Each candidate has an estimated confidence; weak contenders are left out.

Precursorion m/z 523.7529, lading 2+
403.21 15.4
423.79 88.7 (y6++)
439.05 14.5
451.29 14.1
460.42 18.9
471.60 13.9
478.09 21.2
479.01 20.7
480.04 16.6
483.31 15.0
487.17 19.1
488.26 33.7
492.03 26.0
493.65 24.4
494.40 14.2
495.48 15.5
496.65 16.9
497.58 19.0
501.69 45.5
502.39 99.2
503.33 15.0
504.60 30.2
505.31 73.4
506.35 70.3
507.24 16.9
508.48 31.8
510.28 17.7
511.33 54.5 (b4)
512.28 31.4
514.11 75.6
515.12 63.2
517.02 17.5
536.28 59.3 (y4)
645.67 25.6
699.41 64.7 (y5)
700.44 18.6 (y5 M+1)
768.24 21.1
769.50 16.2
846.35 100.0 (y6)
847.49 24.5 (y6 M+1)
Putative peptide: SIM[Oxidation]YPTYR
Est. probability: 99%
Competing matches: none
Modified residues: oxidation on M3; Elemental formula: C47H71N11O14S; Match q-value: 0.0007; Protein: Macrophage metalloelastase (Mmp12, P34960); Protein's organism: Mus musculus; Observed mass: 1045.491 Da; Order not fixed by the main ion series: S1-I2, P5-R8

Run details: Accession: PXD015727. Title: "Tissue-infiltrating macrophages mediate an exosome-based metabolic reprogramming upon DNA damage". The biological source of the sample is Mus musculus. Recorded for this sample: run type: fraction series; material: bone marrow-derived macrophage conditioned medium; medium: serum-free medium; time: 24 hours culture; extract: SDS-PAGE gel slices, in-gel trypsin digest. The proteins had been digested by trypsin. The mass spectrometer was LTQ Orbitrap. Low-resolution MS/MS; allow 0.5 m/z on fragment masses.